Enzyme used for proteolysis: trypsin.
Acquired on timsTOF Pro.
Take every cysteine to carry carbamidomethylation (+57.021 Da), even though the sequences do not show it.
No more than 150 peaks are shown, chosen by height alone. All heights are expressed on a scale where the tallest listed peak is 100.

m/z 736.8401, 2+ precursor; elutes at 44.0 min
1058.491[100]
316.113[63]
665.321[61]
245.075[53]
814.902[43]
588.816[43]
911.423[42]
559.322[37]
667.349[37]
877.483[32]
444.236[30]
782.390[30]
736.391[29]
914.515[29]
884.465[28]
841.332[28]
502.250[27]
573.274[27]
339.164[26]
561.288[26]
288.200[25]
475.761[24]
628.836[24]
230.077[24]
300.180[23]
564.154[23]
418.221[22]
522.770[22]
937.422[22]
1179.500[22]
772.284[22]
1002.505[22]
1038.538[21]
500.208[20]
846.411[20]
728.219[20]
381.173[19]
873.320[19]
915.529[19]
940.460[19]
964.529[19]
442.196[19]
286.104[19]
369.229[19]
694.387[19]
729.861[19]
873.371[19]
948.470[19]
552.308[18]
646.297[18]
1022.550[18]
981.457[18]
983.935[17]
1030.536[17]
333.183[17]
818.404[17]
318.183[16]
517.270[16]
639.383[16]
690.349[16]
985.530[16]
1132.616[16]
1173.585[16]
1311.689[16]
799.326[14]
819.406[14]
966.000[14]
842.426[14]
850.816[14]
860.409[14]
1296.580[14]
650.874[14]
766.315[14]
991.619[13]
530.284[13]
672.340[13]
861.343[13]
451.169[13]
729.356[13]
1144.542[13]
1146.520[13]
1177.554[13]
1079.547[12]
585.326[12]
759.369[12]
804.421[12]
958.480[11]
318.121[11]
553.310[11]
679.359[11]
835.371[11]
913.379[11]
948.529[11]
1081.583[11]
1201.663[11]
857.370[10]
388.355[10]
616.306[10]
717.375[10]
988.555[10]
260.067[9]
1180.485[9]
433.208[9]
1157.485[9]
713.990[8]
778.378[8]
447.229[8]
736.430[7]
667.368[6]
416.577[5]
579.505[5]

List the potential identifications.
* DEAVFEDPFTFR, probability 0.99

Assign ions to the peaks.
1058.491 -> y8, 316.113 -> b3, 245.075 -> b2, 911.423 -> y7, 667.349 -> y5, 782.390 -> y6

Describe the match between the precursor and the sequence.
Using the theoretical m/z of 736.8383, one obtains an error of +2.5 ppm.

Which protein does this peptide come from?
Cytochrome P450 (CCNA_02579, A0A0H3CA52), residues 344 to 355.

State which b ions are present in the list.
b2 and b3.

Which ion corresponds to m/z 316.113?
The peak at m/z 316.113 is assigned to b3, which represents the first 3 residues (DEA), charge 1+.